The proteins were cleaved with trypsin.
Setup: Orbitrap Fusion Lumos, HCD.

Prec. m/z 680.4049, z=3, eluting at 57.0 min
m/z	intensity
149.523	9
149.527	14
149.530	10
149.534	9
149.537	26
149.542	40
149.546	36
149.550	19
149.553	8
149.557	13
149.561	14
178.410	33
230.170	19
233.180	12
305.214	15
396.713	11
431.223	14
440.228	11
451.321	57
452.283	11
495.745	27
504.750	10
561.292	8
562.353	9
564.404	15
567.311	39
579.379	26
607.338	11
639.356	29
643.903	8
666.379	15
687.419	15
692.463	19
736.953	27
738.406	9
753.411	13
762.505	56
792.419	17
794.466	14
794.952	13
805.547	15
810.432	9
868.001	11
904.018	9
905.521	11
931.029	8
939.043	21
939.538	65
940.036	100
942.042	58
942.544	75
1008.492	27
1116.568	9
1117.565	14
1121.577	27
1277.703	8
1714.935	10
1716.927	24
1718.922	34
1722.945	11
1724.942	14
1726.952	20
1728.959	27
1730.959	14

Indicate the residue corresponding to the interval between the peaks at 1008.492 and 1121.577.
The separation is 113.085, consistent with leucine or isoleucine (L/I) at residue mass 113.084.

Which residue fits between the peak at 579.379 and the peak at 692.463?
The match is leucine or isoleucine (L/I): gap 113.084, residue mass 113.084.

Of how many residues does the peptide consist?
The peptide has 13 residues.

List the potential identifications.
[TMTpro]-SSQGQSELILLQK[TMTpro]
Probability correct: 99%
Also possible: none found

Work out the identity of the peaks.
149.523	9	?
149.527	14	?
149.530	10	?
149.534	9	?
149.537	26	?
149.542	40	?
149.546	36	?
149.550	19	?
149.553	8	?
149.557	13	?
149.561	14	?
178.410	33	?
230.170	19	?
233.180	12	?
305.214	15	cleaved tag
396.713	11	?
431.223	14	?
440.228	11	?
451.321	57	y1
452.283	11	?
495.745	27	?
504.750	10	?
561.292	8	?
562.353	9	y2-NH3
564.404	15	?
567.311	39	?
579.379	26	y2
607.338	11	b3
639.356	29	?
643.903	8	?
666.379	15	?
687.419	15	?
692.463	19	y3
736.953	27	?
738.406	9	?
753.411	13	?
762.505	56	?
792.419	17	b5
794.466	14	?
794.952	13	?
805.547	15	y4
810.432	9	?
868.001	11	?
904.018	9	?
905.521	11	?
931.029	8	?
939.043	21	?
939.538	65	?
940.036	100	?
942.042	58	?
942.544	75	?
1008.492	27	b7
1116.568	9	?
1117.565	14	?
1121.577	27	b8
1277.703	8	?
1714.935	10	?
1716.927	24	?
1718.922	34	?
1722.945	11	?
1724.942	14	?
1726.952	20	?
1728.959	27	?
1730.959	14	?